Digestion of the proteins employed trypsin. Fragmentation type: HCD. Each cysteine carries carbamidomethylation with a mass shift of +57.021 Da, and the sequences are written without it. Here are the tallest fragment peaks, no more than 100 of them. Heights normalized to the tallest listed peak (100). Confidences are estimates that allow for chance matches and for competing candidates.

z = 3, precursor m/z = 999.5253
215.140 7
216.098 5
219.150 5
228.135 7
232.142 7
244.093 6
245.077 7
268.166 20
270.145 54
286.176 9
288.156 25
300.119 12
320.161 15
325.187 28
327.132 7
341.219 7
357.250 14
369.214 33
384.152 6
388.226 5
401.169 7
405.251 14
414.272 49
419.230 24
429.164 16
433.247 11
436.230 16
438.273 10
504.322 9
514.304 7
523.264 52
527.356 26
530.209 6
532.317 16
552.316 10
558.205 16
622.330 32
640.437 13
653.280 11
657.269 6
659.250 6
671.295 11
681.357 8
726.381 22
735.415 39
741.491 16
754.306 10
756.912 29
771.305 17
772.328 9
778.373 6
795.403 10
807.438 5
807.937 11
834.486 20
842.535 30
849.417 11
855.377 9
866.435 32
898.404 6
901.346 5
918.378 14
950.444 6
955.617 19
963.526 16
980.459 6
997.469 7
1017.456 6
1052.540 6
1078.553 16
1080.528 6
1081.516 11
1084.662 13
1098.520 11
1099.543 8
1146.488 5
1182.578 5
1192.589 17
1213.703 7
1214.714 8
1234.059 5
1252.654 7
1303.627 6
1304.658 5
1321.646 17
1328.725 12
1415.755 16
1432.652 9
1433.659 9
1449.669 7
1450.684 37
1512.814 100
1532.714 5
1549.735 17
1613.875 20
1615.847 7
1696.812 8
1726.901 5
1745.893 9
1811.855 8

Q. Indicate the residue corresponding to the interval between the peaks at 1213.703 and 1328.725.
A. That is a gap of 115.022, so it matches aspartate (D) (residue mass 115.027).

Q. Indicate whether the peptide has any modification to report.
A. The answer is no.

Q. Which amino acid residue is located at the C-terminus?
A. K = lysine.

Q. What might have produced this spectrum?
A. TVSVPVQLNENAMTPSDEELTTLLGPLK, probability 0.99

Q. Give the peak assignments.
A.
- 268.17: int. LGP
- 270.15: b3-H2O
- 288.16: b3
- 300.12: int. PSD
- 325.19: int. PVQ
- 341.22: int. VQL
- 357.25: y3
- 369.21: b4-H2O
- 401.17: int. TPSD
- 414.27: y4
- 429.16: int. PSDE
- 438.27: int. PVQL
- 527.36: y5
- 552.32: int. PVQLN
- 558.21: int. PSDEE
- 640.44: y6
- 681.36: int. PVQLNE
- 741.49: y7
- 756.91: y14++
- 807.44: y15++
- 842.54: y8
- 955.62: y9
- 1084.66: y10
- 1213.70: y11
- 1214.71: y11 isotope
- 1252.65: b12
- 1328.73: y12
- 1415.76: y13
- 1512.81: y14
- 1613.88: y15
- 1726.90: y16-H2O
Apparently also in the isolation window: ITAFVPNDGCLNFVEENDEVLVSGFGR (3+), giving b2 215.14, y2 232.14, b3 286.18, b4 433.25, y4 436.23, y5 523.26, b5 532.32, y6 622.33, y7 735.42, y8 834.49, y9 963.53, y10 1078.55, y11 1192.59, y12 1321.65, y13 1450.68, y15 1696.81